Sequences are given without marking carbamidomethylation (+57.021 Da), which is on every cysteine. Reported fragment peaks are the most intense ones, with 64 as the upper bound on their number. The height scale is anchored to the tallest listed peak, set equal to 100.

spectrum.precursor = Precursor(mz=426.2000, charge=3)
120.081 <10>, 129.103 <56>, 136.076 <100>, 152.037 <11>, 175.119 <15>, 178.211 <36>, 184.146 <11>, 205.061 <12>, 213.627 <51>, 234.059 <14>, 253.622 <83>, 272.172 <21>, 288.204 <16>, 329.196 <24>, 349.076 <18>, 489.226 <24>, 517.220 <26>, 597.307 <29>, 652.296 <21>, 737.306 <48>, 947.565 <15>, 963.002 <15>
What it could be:
1. GRDGMYGNPGPR, probability 0.99
Molecular formula: C52H81N19O17S | Calculated monoisotopic mass: 1275.5779 Da | Share of listed intensity explained: 52% | Backbone bonds with an ion: 7 of 11 | Source protein: Collagen alpha-1(IV) chain (LOC113501210, A0A7E5WBL6) | Protein positions: 394-405 | Protein's organism: Trichoplusia ni | Neutral mass: 1275.578 Da
Fragment matches: 175.12 (y1), 272.17 (y2), 329.20 (y3), 213.63 (y4(2+)), 597.31 (y6), 517.22 (b5), 737.31 (b7), 489.23 (a5), 136.08 (immonium Y)

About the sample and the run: The study covers Spodoptera frugiperda and Trichoplusia ni. Experimental condition: strain: High Five; material: cells; extract: tryptic peptides, high pH reversed-phase prefractionated; method: MaxQuant Andromeda peak list, HCD FTMS. The protease used was trypsin. Multiply charged fragments may be listed at their singly charged m/z, since the data were charge-deconvoluted.